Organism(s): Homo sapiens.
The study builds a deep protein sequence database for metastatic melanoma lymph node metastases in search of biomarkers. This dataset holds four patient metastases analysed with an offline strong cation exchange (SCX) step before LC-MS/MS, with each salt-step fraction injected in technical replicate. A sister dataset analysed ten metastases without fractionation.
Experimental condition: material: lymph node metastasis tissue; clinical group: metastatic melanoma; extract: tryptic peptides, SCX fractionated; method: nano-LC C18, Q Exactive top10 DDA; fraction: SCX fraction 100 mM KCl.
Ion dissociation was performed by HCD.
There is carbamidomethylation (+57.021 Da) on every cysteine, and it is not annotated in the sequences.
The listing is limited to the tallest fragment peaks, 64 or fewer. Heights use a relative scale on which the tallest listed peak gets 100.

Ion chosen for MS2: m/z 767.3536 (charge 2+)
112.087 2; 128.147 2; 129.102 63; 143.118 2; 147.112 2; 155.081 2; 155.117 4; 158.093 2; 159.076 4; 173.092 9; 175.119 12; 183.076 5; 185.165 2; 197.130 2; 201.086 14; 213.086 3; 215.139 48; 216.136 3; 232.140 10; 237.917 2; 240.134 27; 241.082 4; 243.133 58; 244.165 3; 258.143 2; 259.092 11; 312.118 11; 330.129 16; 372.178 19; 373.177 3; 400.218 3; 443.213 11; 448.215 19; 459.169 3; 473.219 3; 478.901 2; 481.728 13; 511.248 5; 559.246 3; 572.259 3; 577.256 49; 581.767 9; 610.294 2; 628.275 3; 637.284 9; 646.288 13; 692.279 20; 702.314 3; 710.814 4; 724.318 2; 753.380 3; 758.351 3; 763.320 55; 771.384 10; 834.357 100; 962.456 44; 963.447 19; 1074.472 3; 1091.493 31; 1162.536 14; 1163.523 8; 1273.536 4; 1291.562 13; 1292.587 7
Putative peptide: LEEAEKAADESERG
Assignment confidence: 99%
Modified residues: none
Elemental formula: C61H100N18O28
Theoretical neutral mass: 1532.6954 Da
Error: -1.8 ppm
Share of listed intensity explained: 80%
Precursor neutral mass: 1532.693 Da
Marked peaks:
232.140	y2
448.215	y4
577.256	y5
692.279	y6
763.320	y7
834.357	y8
962.456	y9
481.728	y9^2
1091.493	y10
1162.536	y11
581.767	y11^2
1291.562	y12
646.288	y12^2
710.814	y13^2
243.133	b2
372.178	b3
443.213	b4
572.259	b5
771.384	b7
559.246	y5-18
473.219	y9-17^2
1074.472	y10-17
637.284	y12-18^2
702.314	y13-17^2
753.380	b7-18
215.139	a2
758.351	precursor-18^2
173.092	int(EA-28)
183.076	int(EA-18)
201.086	int(EA)
240.134	int(EK-18)
241.082	int(EE-18)
258.143	int(EK)
259.092	int(EE)
312.118	int(EEA-18)
330.129	int(EEA)
400.218	int(AEKA)
459.169	int(EEAE)
112.087	immonium R-17